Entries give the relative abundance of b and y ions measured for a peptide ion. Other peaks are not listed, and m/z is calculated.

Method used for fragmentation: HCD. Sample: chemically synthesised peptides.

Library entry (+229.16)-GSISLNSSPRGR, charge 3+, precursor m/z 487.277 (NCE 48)
175.119 30 y1
232.140 24 y2
243.151 7 y4^2
286.667 3 y5^2
287.192 20 b1
330.183 5 y6^2
374.224 100 b2
387.204 3 y7^2
388.242 2 y3
443.746 2 y8^2
485.294 7 y4
487.308 72 b3
543.804 2 y10^2
572.326 3 y5
574.340 81 b4
687.424 9 b5
773.401 4 y7
801.467 3 b6
886.485 2 y8
973.517 2 y9

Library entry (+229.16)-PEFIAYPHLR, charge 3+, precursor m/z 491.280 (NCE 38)
175.119 22 y1
213.135 13 y3^2
261.661 28 y4^2
288.203 13 y2
343.193 2 y5^2
425.262 25 y3
456.266 65 b2
522.315 100 y4
603.334 95 b3
685.378 16 y5
716.418 42 b4
756.415 25 y6
787.455 32 b5
869.499 2 y7
950.518 2 b6

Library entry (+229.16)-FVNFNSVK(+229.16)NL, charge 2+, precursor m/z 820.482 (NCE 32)
377.239 100 b1
476.307 64 b2
590.350 39 b3
603.403 50 y3
697.913 86 b8^2
702.471 15 y4
737.418 25 b4
754.935 80 b9^2
789.503 30 y5
851.461 20 b5
903.546 35 y6
938.493 18 b6
1037.562 20 b7
1050.615 24 y7
1164.657 48 y8
1263.726 34 y9

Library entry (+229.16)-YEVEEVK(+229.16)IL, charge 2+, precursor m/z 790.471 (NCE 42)
393.234 47 b1
522.276 100 b2
594.358 3 y8^2
602.444 36 y3
621.345 35 b3
668.382 44 b7^2
701.512 21 y4
724.924 7 b8^2
750.387 50 b4
830.555 12 y5
879.430 87 b5
959.597 10 y6
978.498 34 b6
1058.666 8 y7
1187.708 8 y8

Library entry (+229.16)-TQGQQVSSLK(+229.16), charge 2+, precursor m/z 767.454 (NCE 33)
331.218 55 b1
376.276 92 y1
459.276 37 b2
489.360 33 y2
516.298 20 b3
576.392 37 y3
644.357 47 b4
663.424 100 y4
762.492 50 y5
772.415 66 b5
871.484 68 b6
890.551 45 y6
958.516 29 b7
1018.609 8 y7
1045.548 22 b8
1075.631 55 y8
1158.632 38 b9
1203.689 34 y9

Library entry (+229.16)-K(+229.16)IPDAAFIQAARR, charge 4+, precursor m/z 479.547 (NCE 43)
175.119 53 y1
201.632 1 y3^2
237.151 3 y4^2
294.218 30 b1^2
301.180 4 y5^2
331.220 2 y2
350.760 15 b2^2
357.722 5 y6^2
402.257 3 y3
431.256 3 y7^2
456.800 100 b4^2
466.775 3 y8^2
473.294 8 y4
492.318 55 b5^2
502.293 18 y9^2
527.837 56 b6^2
559.807 3 y10^2
601.371 23 b7^2
608.333 10 y11^2
657.913 2 b8^2
664.875 2 y12^2
700.512 3 b2
714.437 3 y6
757.461 2 b10^2
861.505 2 y7
983.629 1 b5
1054.666 2 b6
1215.659 2 y11